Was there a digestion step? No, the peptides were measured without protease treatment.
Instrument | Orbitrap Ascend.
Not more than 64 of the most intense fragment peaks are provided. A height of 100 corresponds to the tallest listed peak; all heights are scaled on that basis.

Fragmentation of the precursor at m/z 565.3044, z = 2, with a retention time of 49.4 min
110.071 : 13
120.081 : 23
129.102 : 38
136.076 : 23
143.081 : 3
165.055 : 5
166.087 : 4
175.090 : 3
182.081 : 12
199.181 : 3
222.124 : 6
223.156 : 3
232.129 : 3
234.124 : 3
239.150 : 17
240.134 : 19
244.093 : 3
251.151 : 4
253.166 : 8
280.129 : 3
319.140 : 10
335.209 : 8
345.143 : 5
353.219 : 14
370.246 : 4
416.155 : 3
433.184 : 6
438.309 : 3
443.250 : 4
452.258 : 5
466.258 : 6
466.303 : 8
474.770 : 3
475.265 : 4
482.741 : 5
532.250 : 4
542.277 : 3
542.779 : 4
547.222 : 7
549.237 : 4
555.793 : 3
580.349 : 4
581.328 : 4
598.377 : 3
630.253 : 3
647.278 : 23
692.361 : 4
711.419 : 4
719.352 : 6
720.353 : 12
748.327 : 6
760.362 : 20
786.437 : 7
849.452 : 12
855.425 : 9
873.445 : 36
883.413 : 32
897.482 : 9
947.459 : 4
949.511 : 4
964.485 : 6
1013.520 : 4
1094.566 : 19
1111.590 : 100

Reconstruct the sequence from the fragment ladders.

The uncharged mass of the precursor at m/z 565.3044 (2+) is 1128.594 Da.

The y ions, taken from the C-terminus, build up from water plus a proton (19.018):
y1 182.081: +163.063 = Y
y2 319.140: +137.059 = H
y3 433.184: +114.044 = N
y4 532.250: +99.066 = V
y5 647.278: +115.028 = D
y6 760.362: +113.084 = L/I
y7 873.445: +113.083 = L/I
From: last y ion; to: whole peptide (MH+); difference: 256.16 = a gap (could be K + Q, in either order)

Reading, N- to C-terminus: [gap 256.16]LLDVNHY (unresolved stretches are given as masses). Any L could be I.

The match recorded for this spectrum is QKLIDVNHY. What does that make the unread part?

256.16 Da is QK, whose residues add up to 256.154.
The whole peptide comes to 1128.593 Da, against 1128.594 measured.

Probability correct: 0.99
Marked peaks: y7 at 873.445, y5 at 647.278, immonium Y at 136.076, y6 at 760.362, b2-NH3 at 240.134, b2-H2O at 239.150, b3-NH3 at 353.219, immonium H at 110.071, y1 at 182.081, y2 at 319.140, b4-NH3 at 466.303, y3 at 433.184, b3 at 370.246, b5-H2O at 580.349, y4 at 532.250, b5-NH3 at 581.328, y5-NH3 at 630.253, b8++ at 474.770, y3-NH3 at 416.155